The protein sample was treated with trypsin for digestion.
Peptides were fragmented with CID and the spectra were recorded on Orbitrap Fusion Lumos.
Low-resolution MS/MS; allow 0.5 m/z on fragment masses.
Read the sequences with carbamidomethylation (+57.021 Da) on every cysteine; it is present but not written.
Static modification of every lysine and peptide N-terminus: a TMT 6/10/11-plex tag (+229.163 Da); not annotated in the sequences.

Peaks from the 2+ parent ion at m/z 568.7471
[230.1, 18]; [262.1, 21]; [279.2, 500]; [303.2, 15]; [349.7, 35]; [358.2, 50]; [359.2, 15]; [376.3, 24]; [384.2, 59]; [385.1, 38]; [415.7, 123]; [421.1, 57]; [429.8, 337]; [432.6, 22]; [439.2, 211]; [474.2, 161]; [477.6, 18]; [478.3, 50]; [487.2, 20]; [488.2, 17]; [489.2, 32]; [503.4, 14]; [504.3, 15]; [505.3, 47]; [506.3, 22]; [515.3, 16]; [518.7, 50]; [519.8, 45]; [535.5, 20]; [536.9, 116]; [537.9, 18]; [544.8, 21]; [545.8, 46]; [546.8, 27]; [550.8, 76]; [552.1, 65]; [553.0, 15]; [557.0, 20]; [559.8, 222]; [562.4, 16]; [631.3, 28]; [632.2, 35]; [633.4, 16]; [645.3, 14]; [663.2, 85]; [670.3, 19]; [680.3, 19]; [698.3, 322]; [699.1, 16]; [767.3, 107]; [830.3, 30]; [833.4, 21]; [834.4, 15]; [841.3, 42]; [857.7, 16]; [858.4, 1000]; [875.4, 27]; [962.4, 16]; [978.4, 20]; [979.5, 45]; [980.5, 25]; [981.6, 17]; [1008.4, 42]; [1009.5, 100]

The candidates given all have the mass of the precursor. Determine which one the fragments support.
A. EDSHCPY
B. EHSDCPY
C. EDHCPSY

EDSHCPY, choice A.

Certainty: 95%
Interpreted peaks: 262.1 is y2-NH3, 279.2 is y2, 421.1 is y3-H2O, 429.8 is b5^2+, 439.2 is y3, 474.2 is b2, 559.8 is prec-H2O^2+, 663.2 is y5, 698.3 is b4, 830.3 is a5, 858.4 is b5